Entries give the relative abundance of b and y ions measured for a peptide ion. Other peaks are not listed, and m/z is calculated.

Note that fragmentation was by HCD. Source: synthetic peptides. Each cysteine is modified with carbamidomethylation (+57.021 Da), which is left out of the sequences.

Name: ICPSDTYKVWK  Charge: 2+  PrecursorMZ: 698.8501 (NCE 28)
[147.113, 3%] y1 / [274.122, 52%] b2 / [333.192, 5%] y2 / [432.261, 1%] y3 / [513.766, 2%] y8 2+
[560.355, 2%] y4 / [562.293, 55%] y9 2+ / [642.308, 30%] y10 2+ / [723.419, 2%] y5 / [824.466, 3%] y6
[939.493, 3%] y7 / [1026.526, 5%] y8 / [1064.508, 2%] b9 / [1123.578, 100%] y9 / [1283.609, 1%] y10

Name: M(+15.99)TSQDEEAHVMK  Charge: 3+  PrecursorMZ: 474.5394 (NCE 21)
[147.113, 13%] y1 / [249.090, 28%] b2 / [278.153, 9%] y2 / [293.163, 9%] y5 2+ / [357.684, 10%] y6 2+
[377.222, 7%] y3 / [422.205, 12%] y7 2+ / [479.719, 29%] y8 2+ / [514.281, 7%] y4 / [523.198, 3%] b9 2+
[543.748, 16%] y9 2+ / [572.732, 10%] b10 2+ / [579.208, 11%] b5 / [585.318, 12%] y5 / [587.264, 100%] y10 2+
[637.788, 32%] y11 2+ / [714.360, 12%] y6 / [843.403, 4%] y7 / [958.430, 10%] y8

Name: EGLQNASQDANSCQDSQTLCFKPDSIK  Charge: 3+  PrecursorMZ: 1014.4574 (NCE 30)
[147.113, 13%] y1 / [187.071, 20%] b2 / [260.197, 2%] y2 / [300.155, 12%] b3 / [347.229, 28%] y3
[428.214, 16%] b4 / [462.256, 3%] y4 / [497.755, 15%] y8 2+ / [542.257, 5%] b5 / [554.297, 6%] y9 2+
[559.309, 100%] y5 / [604.821, 8%] y10 2+ / [613.294, 13%] b6 / [668.850, 1%] y11 2+ / [687.404, 30%] y6
[700.326, 5%] b7 / [712.366, 10%] y12 2+ / [769.880, 4%] y13 2+ / [828.385, 4%] b8 / [833.909, 4%] y14 2+
[834.472, 16%] y7 / [913.924, 8%] y15 2+ / [943.412, 2%] b9 / [957.440, 21%] y16 2+ / [994.503, 40%] y8
[1014.462, 80%] y17 2+ / [1049.980, 25%] y18 2+ / [1171.523, 11%] y20 2+ / [1208.634, 17%] y10 / [1215.039, 56%] y21 2+
[1215.524, 88%] b12 / [1242.032, 8%] b22 2+ / [1250.558, 25%] y22 2+ / [1290.558, 2%] b23 2+ / [1307.579, 28%] y23 2+
[1336.693, 5%] y11 / [1371.608, 2%] y24 2+ / [1423.725, 13%] y12 / [1538.752, 8%] y13 / [1666.811, 2%] y14

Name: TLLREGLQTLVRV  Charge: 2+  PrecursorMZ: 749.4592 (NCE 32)
[215.139, 73%] b2 / [274.187, 22%] y2 / [328.223, 8%] b3 / [373.256, 11%] y3 / [456.269, 8%] b8 2+
[484.324, 30%] b4 / [486.340, 11%] y4 / [506.793, 32%] b9 2+ / [563.335, 8%] b10 2+ / [585.851, 8%] y10 2+
[587.388, 16%] y5 / [612.869, 5%] b11 2+ / [613.367, 22%] b5 / [642.393, 16%] y11 2+ / [670.388, 8%] b6
[690.920, 100%] b12 2+ / [698.935, 11%] y12 2+ / [715.446, 19%] y6 / [783.472, 16%] b7 / [828.530, 11%] y7
[885.552, 59%] y8 / [911.531, 19%] b8 / [1012.579, 32%] b9 / [1014.594, 65%] y9 / [1125.663, 30%] b10
[1224.731, 19%] b11

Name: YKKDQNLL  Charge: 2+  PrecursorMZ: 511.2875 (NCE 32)
[132.102, 56%] y1 / [245.186, 53%] y2 / [292.166, 38%] b2 / [389.198, 33%] b6 2+ / [429.756, 17%] y7 2+
[445.740, 91%] b7 2+ / [535.287, 23%] b4 / [663.346, 36%] b5 / [730.409, 100%] y6 / [777.389, 94%] b6
[858.504, 30%] y7 / [890.473, 31%] b7

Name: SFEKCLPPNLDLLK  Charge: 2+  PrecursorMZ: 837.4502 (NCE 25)
[147.113, 5%] y1 / [235.108, 8%] b2 / [260.197, 5%] y2 / [364.150, 7%] b3 / [373.281, 7%] y3
[488.308, 3%] y4 / [492.245, 6%] b4 / [537.258, 4%] b9 2+ / [601.392, 2%] y5 / [651.313, 4%] b11 2+
[652.276, 16%] b5 / [655.879, 17%] y11 2+ / [707.855, 3%] b12 2+ / [720.400, 8%] y12 2+ / [764.397, 3%] b13 2+
[765.360, 54%] b6 / [793.934, 2%] y13 2+ / [812.488, 6%] y7 / [862.413, 3%] b7 / [909.540, 100%] y8
[1022.624, 16%] y9 / [1182.655, 22%] y10 / [1186.593, 1%] b10 / [1301.620, 5%] b11 / [1310.750, 3%] y11
[1414.703, 3%] b12 / [1527.788, 4%] b13

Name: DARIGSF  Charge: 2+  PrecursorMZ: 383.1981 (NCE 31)
[166.086, 100%] y1 / [187.071, 10%] b2 / [253.118, 18%] y2 / [343.172, 53%] b3 / [456.257, 8%] b4
[513.278, 45%] b5 / [579.325, 27%] y5 / [600.310, 47%] b6 / [650.362, 8%] y6

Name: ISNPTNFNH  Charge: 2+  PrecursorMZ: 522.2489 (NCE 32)
[156.077, 25%] y1 / [201.123, 20%] b2 / [270.120, 21%] y2 / [315.166, 4%] b3 / [365.169, 48%] y6 2+
[417.188, 17%] y3 / [422.191, 9%] y7 2+ / [531.231, 19%] y4 / [632.279, 24%] y5 / [729.331, 100%] y6
[843.374, 20%] y7 / [930.406, 29%] y8